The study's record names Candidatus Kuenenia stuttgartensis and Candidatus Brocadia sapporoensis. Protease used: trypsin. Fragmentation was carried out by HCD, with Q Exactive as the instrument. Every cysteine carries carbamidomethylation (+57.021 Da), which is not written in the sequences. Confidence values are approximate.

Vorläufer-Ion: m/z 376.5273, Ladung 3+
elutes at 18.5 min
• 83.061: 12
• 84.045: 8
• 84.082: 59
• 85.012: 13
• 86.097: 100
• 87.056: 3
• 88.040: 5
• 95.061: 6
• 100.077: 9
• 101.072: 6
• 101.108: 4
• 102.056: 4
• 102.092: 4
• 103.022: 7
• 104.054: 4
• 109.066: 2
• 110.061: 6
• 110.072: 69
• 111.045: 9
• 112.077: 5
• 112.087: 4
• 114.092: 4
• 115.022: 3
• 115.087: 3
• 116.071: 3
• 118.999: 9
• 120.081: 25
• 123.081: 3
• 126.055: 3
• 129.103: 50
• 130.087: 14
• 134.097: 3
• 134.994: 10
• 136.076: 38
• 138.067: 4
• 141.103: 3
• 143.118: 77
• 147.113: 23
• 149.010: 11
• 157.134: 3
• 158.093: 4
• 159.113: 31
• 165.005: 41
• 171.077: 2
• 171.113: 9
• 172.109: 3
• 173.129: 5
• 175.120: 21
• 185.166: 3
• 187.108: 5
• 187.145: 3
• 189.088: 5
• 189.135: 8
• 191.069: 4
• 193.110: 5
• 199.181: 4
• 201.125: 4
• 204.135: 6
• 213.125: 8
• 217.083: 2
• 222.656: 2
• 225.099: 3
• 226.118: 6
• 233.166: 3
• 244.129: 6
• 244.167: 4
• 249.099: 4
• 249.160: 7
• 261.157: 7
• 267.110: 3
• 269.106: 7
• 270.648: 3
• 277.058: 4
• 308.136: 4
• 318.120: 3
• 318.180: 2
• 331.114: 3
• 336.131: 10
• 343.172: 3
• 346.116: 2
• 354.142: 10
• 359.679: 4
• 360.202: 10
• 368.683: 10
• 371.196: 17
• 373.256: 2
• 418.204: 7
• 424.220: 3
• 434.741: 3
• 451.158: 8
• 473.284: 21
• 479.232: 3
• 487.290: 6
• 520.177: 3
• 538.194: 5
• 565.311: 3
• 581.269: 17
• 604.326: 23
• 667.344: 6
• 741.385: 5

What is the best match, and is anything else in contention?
{"AVSEHMIGQR": 0.99}

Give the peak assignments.
m/z 84.045: imm(E-H2O)
m/z 86.097: imm(L/I)
m/z 101.072: imm(Q)
m/z 102.056: imm(E)
m/z 104.054: imm(M)
m/z 110.072: imm(H)
m/z 112.087: imm(R-NH3)
m/z 143.118: a2
m/z 158.093: y1-NH3
m/z 171.113: b2
m/z 175.120: y1
m/z 336.131: internal-SEH-H2O
m/z 343.172: y3-NH3
m/z 354.142: internal-SEH
m/z 360.202: y3
m/z 371.196: y6^2
m/z 473.284: y4
m/z 479.232: y8^2
m/z 604.326: y5
m/z 741.385: y6